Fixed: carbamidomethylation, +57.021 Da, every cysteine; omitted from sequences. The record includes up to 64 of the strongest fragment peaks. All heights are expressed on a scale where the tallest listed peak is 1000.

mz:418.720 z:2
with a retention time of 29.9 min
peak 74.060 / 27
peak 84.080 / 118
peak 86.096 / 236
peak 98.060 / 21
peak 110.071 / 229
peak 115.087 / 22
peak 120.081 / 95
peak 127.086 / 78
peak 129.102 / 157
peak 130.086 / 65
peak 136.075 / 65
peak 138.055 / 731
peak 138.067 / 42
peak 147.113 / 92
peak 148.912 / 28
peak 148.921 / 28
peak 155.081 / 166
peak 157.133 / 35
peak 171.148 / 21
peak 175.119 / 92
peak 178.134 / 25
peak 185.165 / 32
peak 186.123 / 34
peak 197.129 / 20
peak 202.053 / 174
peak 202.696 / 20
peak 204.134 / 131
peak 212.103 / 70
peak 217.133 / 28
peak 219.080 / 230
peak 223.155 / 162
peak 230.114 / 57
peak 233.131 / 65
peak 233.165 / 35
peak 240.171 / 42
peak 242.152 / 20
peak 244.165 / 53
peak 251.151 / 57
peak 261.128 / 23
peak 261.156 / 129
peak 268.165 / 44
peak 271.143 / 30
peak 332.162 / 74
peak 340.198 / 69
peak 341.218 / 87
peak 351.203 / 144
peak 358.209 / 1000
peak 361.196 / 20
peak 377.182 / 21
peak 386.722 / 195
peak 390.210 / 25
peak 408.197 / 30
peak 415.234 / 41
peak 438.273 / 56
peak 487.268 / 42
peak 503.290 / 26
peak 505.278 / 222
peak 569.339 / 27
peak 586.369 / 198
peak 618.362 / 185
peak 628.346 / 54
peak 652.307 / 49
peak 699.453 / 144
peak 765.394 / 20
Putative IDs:
1. AM(+15.99)LFPGGK, probability 99%
Mods: oxidation on M2
Share of listed intensity explained: 52%
Backbone bonds with an ion: 7 of 7
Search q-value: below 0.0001
Protein's organism: Toxoplasma gondii
Fragment matches: 358.209 is y4 | 86.096 is imm(L/I) | 219.080 is b2 | 505.278 is y5 | 386.722 is precursor-CH4SO++ | 618.362 is y6 | 155.081 is b2-CH4SO | 129.102 is y1-H2O | 204.134 is y2 | 261.156 is y3 | 84.080 is imm(K-NH3) | 120.081 is imm(F) | 147.113 is y1 | 332.162 is b3 | 212.103 is internal-PGG | 340.198 is y4-H2O | 130.086 is y1-NH3 | 268.165 is b3-CH4SO | 415.234 is b4-CH4SO | 186.123 is y2-H2O | 408.197 is internal-M(+15.99)LF | 765.394 is y7

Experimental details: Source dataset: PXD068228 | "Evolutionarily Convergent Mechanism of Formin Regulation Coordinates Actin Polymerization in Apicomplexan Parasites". Biological source: Toxoplasma gondii ME49. The sample: strain: ME49; extract: in-gel tryptic digest. The protease here was trypsin. Instrument = Orbitrap Eclipse.